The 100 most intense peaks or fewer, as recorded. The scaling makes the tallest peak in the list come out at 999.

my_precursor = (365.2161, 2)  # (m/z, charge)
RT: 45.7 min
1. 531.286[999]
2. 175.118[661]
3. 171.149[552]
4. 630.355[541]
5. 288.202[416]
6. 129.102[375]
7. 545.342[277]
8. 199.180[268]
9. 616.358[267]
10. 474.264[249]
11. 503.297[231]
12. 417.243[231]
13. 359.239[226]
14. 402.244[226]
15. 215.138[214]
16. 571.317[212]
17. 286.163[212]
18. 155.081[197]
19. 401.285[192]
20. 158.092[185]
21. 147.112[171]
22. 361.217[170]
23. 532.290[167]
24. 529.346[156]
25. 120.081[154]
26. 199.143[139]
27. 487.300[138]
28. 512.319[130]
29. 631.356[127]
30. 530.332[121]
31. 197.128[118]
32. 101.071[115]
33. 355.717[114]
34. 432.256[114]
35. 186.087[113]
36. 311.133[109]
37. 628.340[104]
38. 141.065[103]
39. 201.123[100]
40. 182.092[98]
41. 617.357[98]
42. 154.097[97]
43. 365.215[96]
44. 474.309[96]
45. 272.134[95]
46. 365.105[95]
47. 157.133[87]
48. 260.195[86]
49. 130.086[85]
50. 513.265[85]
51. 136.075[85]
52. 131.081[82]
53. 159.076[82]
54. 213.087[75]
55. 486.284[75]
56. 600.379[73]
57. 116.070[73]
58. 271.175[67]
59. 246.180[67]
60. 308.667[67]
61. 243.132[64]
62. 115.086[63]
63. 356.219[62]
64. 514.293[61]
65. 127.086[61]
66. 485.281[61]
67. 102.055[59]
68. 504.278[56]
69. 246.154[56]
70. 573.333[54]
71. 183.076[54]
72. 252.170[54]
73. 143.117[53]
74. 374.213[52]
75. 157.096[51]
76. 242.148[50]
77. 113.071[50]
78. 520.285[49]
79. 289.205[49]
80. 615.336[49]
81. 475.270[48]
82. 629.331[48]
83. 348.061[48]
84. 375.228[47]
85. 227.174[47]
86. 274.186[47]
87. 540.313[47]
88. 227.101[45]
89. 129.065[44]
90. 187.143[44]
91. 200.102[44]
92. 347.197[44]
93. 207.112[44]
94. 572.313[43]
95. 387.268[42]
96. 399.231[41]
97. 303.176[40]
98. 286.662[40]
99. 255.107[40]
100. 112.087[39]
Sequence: VGADIVR
Estimated confidence: high
Chemical formula: C31H56N10O10
Calculated mass: 728.4181 Da
Precursor error: -0.6 ppm
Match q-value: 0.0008
Organism: Vibrio cholerae
Observed mass: 728.418 Da
Order not fixed by the main ion series: A3-D4
Peaks accounted for: 112.087 (immonium R-NH3); 129.102 (a2); 157.096 (b2); 158.092 (y1-NH3); 175.118 (y1); 274.186 (y2); 365.215 (prec++); 387.268 (y3); 573.333 (y5); 630.355 (y6); 631.356 (y6 M+1)

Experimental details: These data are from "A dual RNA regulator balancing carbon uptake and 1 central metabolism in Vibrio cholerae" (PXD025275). Species sampled: Vibrio cholerae O1 biovar El Tor str. N16961. Conditions of this sample: material: cell lysate immunoprecipitate; genotype: wild type with empty vector control; treatment: anti-FLAG pull-down; medium: LB; time: mid-log phase. Digested with trypsin. Mass spectrometer: Q Exactive Plus. Fragmentation method: HCD.